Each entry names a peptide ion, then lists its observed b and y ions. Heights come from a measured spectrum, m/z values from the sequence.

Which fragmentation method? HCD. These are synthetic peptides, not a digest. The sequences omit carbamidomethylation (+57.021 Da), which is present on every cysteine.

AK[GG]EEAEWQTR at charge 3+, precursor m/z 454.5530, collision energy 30
175.119;21.0 y1
276.167;36.0 y2
286.637;4.0 b4++
295.656;7.0 y4++
314.182;11.0 b2
322.156;2.0 b5++
404.225;73.0 y3
443.225;13.0 b3
572.267;21.0 b4
590.305;100.0 y4
643.305;28.0 b5
719.347;20.0 y5
772.347;23.0 b6
790.384;8.0 y6

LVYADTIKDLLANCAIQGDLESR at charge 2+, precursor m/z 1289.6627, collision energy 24
175.119;25.4 y1
262.151;39.0 y2
391.194;13.6 y3
504.278;78.0 y4
562.287;15.3 b5
663.335;35.6 b6
676.326;37.3 y6
776.419;33.9 b7
804.385;66.1 y7
901.957;18.6 y16++
904.514;8.5 b8
917.469;25.4 y8
988.506;18.6 y9
1009.023;57.6 y18++
1019.541;44.1 b9
1066.536;20.3 y19++
1102.055;8.5 y20++
1132.625;40.7 b10
1148.536;28.8 y10
1183.586;47.5 y21++
1245.709;61.0 b11
1262.579;57.6 y11
1316.746;37.3 b12
1333.616;100.0 y12
1430.789;11.9 b13
1446.701;40.7 y13
1559.785;27.1 y14
1590.820;8.5 b14
1661.857;10.2 b15
1674.812;52.5 y15
1774.941;18.6 b16
1802.906;40.7 y16
1902.999;11.9 b17
1915.991;8.5 y17

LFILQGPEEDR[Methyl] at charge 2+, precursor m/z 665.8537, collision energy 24
189.135;2.0 y1
261.160;50.0 b2
304.162;2.0 y2
374.244;53.0 b3
422.693;9.0 y7++
433.204;1.0 y3
479.235;12.0 y8++
487.328;17.0 b4
535.777;24.0 y9++
609.312;5.0 y10++
615.386;18.0 b5
659.299;26.0 y5
672.408;6.0 b6
716.321;100.0 y6
844.380;51.0 y7
957.464;42.0 y8
1070.548;20.0 y9

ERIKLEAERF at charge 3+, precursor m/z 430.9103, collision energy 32
166.086;5.0 y1
226.119;2.0 y3++
261.637;1.0 y4++
286.151;38.0 b2
320.711;25.0 b5++
322.187;17.0 y2
385.232;8.0 b6++
399.235;16.0 b3
420.751;1.0 b7++
446.748;4.0 y7++
451.230;20.0 y3
522.267;100.0 y4
527.330;83.0 b4
581.341;2.0 y9++
640.414;6.0 b5
651.310;99.0 y5
764.394;22.0 y6
769.457;1.0 b6

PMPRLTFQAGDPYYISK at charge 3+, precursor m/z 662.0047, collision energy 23
229.101;24.0 b2
234.145;5.0 y2
347.229;2.0 y3
385.708;8.0 y6++
422.231;2.0 b7++
486.260;15.0 b8++
507.251;2.0 y9++
521.779;13.0 b9++
550.289;4.0 b10++
571.280;2.0 y10++
607.803;16.0 b11++
656.329;14.0 b12++
696.386;3.0 b6
737.861;2.0 b13++
770.408;21.0 y6
819.393;2.0 b14++
843.455;5.0 b7
875.935;3.0 b15++
878.457;100.0 y15++
885.435;4.0 y7
942.457;12.0 y8
943.977;8.0 y16++
971.513;3.0 b8
1013.494;11.0 y9
1214.599;2.0 b11

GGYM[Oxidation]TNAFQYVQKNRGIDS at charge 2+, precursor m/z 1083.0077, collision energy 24
278.114;3.0 b3
425.149;4.0 b4
547.283;3.0 y5
640.240;1.0 b6
661.326;10.0 y6
711.277;3.0 b7
789.421;8.0 y7
820.413;3.0 y14++
858.345;4.0 b8
870.937;6.0 y15++
887.920;7.0 b15++
916.431;2.0 b16++
917.480;15.0 y8
944.455;8.0 y16++
972.973;20.0 b17++
986.404;5.0 b9
1016.548;8.0 y9
1025.986;3.0 y17++
1030.486;100.0 b18++
1054.497;3.0 y18++
1149.467;3.0 b10
1179.612;10.0 y10
1248.535;5.0 b11
1307.670;8.0 y11
1376.594;2.0 b12
1454.739;6.0 y12
1525.776;3.0 y13
1639.819;2.0 y14

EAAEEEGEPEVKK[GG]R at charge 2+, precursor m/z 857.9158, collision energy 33
175.119;9.0 y1
201.087;24.0 b2
272.124;12.0 b3
401.167;6.0 b4
530.209;5.0 b5
545.352;8.0 y3
593.315;4.0 y9++
644.420;9.0 y4
657.836;3.0 y10++
659.252;3.0 b6
716.273;3.0 b7
722.357;8.0 y11++
757.876;8.0 y12++
845.316;3.0 b8
870.516;100.0 y6
999.558;11.0 y7
1056.580;48.0 y8
1185.622;28.0 y9
1314.665;21.0 y10
1443.707;7.0 y11

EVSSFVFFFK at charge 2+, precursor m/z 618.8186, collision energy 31
147.113;21.0 y1
229.118;22.0 b2
294.181;37.0 y2
417.731;1.0 y6++
441.250;44.0 y3
550.251;4.0 b5
588.318;74.0 y4
687.386;60.0 y5
834.455;50.0 y6
921.487;31.0 y7
1008.519;100.0 y8

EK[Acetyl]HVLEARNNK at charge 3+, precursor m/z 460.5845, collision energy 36
147.113;23.0 y1
261.156;6.0 y2
266.154;2.0 y4++
300.155;15.0 b2
301.672;64.0 y5++
366.193;11.0 y6++
375.199;13.0 y3
422.735;36.0 y7++
437.214;49.0 b3
472.270;27.0 y8++
531.300;8.0 y4
536.283;15.0 b4
540.799;46.0 y9++
560.299;2.0 b9++
602.337;56.0 y5
617.320;7.0 b10++
625.852;4.0 y10++
649.367;4.0 b5
731.379;57.0 y6
778.409;2.0 b6
844.464;100.0 y7
943.532;33.0 y8